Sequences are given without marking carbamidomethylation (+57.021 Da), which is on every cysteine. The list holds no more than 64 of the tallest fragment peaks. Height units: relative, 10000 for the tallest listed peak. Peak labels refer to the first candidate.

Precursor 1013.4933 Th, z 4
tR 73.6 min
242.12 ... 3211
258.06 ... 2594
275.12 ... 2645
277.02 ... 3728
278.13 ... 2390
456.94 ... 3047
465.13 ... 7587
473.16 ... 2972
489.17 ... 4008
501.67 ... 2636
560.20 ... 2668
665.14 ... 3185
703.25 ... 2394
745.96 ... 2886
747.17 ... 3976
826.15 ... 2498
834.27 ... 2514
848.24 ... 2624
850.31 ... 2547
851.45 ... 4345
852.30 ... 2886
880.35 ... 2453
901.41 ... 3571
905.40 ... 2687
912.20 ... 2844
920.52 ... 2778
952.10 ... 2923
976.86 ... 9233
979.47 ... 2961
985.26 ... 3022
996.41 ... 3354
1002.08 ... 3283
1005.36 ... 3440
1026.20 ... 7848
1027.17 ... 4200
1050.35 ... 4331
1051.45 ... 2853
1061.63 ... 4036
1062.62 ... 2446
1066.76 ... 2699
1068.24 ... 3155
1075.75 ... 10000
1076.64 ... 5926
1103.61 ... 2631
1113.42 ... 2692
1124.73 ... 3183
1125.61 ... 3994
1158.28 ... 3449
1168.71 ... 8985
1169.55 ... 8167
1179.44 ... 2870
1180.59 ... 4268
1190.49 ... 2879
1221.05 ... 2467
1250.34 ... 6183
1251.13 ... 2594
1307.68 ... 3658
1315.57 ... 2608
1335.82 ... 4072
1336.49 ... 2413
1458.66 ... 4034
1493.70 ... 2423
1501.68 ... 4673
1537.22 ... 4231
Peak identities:
- 275.12: y(2) +QK
- 489.17: y(4) +TI
- 703.25: y(6) +TL
- 850.31: y(7) +F
- 1179.44: y(10) +EAE
- 1307.68: y(11) +Q
- 912.20: y(16)++
- 1026.20: y(18)++ +VE
- 1075.75: y(19)++ +V
- 1168.71: y(21)++ +SV
- 1250.34: y(22)++ +Y
- 1335.82: y(24)++ +GN
- 465.13: b(4)
- 665.14: b(6) +IS
- 851.45: b(8) +SV
- 258.06: y(2)-NH3
- 560.20: b(5)-H2O
- 979.47: y(8) or b(9)
- 1501.68: y(27)++ or b(28)++
- 852.30: b(8) isotope
Peptide matches:
#1 STFEISSVQASDEGNYSVVVENSEGKQEAEFTLTIQK [99%]
Elemental formula: C174H272N44O67
Calculated monoisotopic mass: 4049.9229 Da
Intensity explained: 37%
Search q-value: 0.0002
Protein match: Titin (TTN, Q8WZ42)
Neutral mass: 4049.944 Da
Residues whose order the peaks leave open: S1-E4, I5-S6, S7-V8, Q9-E13, G14-N15, S17-V18, V20-E21, N22-K26, E28-E30, T32-L33, T34-I35, Q36-K37

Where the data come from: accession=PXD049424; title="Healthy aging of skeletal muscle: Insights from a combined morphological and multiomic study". Organism: Homo sapiens. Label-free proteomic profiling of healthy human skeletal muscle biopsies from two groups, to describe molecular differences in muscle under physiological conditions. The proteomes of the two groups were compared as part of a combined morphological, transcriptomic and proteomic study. Experimental condition: material: skeletal muscle biopsy; clinical group: healthy (no neuromuscular disorder); extract: whole tissue protein lysate, tryptic digest. Protease: trypsin. Peptides were fragmented with HCD and the spectra were recorded on Orbitrap Fusion Lumos. The fragment scans are low resolution (about ±0.5 m/z).